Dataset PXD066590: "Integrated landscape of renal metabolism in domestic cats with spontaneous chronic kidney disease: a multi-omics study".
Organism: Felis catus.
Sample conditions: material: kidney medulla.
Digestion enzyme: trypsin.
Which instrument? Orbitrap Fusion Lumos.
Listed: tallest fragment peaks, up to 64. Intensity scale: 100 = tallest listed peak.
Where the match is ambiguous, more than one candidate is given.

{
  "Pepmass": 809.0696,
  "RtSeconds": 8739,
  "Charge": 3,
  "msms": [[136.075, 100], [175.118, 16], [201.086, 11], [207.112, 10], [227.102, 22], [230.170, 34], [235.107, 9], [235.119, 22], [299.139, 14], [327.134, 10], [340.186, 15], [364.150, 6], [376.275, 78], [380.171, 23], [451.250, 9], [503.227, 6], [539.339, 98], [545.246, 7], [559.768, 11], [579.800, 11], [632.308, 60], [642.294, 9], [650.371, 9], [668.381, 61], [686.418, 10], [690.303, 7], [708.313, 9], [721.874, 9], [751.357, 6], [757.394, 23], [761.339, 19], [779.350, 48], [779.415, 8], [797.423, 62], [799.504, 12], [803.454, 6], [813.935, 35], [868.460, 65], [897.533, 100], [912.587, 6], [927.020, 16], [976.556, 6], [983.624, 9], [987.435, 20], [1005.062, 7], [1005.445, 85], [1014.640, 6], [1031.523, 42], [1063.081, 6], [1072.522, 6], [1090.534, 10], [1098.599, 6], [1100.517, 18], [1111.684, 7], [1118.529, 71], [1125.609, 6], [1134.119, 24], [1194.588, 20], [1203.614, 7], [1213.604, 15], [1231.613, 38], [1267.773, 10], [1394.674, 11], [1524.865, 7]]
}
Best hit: HPYFYAPELLYYAEEYK[TMT6plex] (0.99)
Modifications: a TMT 6/10/11-plex tag on K17
Formula: C117[13C]4H162N21[15N]O31
Monoisotopic mass: 2424.1881 Da
Error: -0.5 ppm
Share of listed intensity explained: 73%
Measured neutral mass: 2424.187 Da
Order not fixed by the main ion series: H1-P2, Y3-F4, P7-E8
Ions assigned: y1 at 376.275, y2 at 539.339, y3 at 668.381, y4 at 797.423, y5 at 868.460, y6 at 1031.523, y7 at 1194.588, b2 at 235.119, b4 at 545.246, b5 at 708.313, b6 at 779.350, b8 at 1005.445, b8^2 at 503.227, b9 at 1118.529, b9^2 at 559.768, b10 at 1231.613, b11 at 1394.674, y3-18 at 650.371, y4-18 at 779.415, b3-18 at 380.171, b5-18 at 690.303, b6-18 at 761.339, b8-18 at 987.435, b9-18 at 1100.517, b10-18 at 1213.604, a6 at 751.357, a9 at 1090.534, a10 at 1203.614, internal-AE at 201.086, internal-YA-28 at 207.112, internal-PE at 227.102, internal-YA at 235.107, internal-YY-28 at 299.139, internal-YY at 327.134, internal-PEL at 340.186, internal-YAE at 364.150, internal-PYFYA at 642.294, immonium Y at 136.075, tag ion at 230.170